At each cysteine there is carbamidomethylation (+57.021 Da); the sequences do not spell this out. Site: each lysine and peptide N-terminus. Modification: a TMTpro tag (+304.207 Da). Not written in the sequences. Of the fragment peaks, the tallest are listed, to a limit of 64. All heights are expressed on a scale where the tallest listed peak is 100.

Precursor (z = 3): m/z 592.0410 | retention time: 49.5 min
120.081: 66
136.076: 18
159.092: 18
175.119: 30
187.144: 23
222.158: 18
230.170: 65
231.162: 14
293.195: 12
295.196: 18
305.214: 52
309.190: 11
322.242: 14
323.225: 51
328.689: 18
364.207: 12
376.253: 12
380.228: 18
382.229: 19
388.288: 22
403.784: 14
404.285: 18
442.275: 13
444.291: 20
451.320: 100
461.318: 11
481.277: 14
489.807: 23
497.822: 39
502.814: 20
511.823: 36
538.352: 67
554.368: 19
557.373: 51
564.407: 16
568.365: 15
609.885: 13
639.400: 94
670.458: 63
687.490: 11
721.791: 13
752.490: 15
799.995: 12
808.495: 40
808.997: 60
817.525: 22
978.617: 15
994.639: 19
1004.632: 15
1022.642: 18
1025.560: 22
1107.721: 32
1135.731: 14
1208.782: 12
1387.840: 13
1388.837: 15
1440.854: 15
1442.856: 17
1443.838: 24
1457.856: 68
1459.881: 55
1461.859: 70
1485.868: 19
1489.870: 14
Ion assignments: y1 at 451.320, y2 at 538.352, y3 at 639.400, y4 at 752.490, b1 at 461.318, b1 2+ at 231.162, b3 at 687.490, b6 at 1022.642, b6 2+ at 511.823, b7 at 1135.731, b7 2+ at 568.365, b2-NH3 at 557.373, b3-NH3 at 670.458, b4-NH3 at 817.525, b6-H2O at 1004.632, b6-H2O 2+ at 502.814, b8-H2O 2+ at 609.885, a6 at 994.639, a7 at 1107.721, imm(F) at 120.081, whole tag at 305.214
Match: RLIFSTITSK 99%
Mods: only the fixed ones
Chemical formula: C69[13C]14H142N16[15N]4O21
Explained intensity: 42%
Backbone bonds with an ion: 6 of 9
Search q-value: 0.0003
Source protein: 26S proteasome regulatory subunit 6B (Psmc4, Q63570)
Position in protein: 342-351
Protein's organism: Rattus norvegicus
Order not shown by the fragments: F4-T6

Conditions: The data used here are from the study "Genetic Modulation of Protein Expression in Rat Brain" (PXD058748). The analysed material came from Rattus norvegicus. Experimental condition: material: whole brain. Enzymatic digestion was performed using trypsin. Setup: Orbitrap Fusion, HCD.